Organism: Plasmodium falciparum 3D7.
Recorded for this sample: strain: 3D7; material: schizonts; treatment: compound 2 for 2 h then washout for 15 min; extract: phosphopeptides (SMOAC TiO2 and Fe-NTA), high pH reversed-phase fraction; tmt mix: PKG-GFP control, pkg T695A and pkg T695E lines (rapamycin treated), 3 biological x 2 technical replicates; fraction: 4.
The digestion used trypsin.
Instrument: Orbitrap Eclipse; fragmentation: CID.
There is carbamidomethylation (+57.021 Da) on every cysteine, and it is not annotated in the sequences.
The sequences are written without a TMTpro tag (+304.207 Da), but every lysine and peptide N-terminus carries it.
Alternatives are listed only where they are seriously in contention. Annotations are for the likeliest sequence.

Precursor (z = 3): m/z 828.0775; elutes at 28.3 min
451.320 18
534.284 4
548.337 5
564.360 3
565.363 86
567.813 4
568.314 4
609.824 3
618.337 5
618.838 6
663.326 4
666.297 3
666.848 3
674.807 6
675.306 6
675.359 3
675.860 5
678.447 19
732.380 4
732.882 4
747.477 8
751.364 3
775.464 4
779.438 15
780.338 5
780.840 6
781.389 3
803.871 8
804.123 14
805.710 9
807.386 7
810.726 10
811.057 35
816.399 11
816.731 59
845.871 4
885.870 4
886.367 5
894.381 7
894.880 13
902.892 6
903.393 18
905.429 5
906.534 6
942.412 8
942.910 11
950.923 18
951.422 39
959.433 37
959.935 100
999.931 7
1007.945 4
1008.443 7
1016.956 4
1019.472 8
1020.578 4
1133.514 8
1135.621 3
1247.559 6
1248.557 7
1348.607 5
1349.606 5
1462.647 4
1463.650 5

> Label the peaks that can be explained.
- y2, 565.36
- y3, 678.45
- y1, 451.32
- b7, 1133.51
- b6, 1019.47
- b8 isotope, 1248.56
- b8, 1247.56
- y8++ isotope, 618.84
- y5, 906.53
- b5, 905.43
- y8++, 618.34
- b9 isotope, 1349.61
- y2-NH3, 548.34
- y9++ isotope, 675.86
- b9, 1348.61
- b10 isotope, 1463.65
- b2, 534.28
- y10++ isotope, 732.88
- b10, 1462.65
- y10++, 732.38
- y7++ isotope, 568.31
- b3, 663.33
- y7++, 567.81
- y6, 1020.58
- y4-NH3, 775.46
- y9++, 675.36
- y8-NH3++, 609.82
- y9-NH3++, 666.85

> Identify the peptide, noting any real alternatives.
NDEQNNNNTNNNNINK
Confidence: 0.99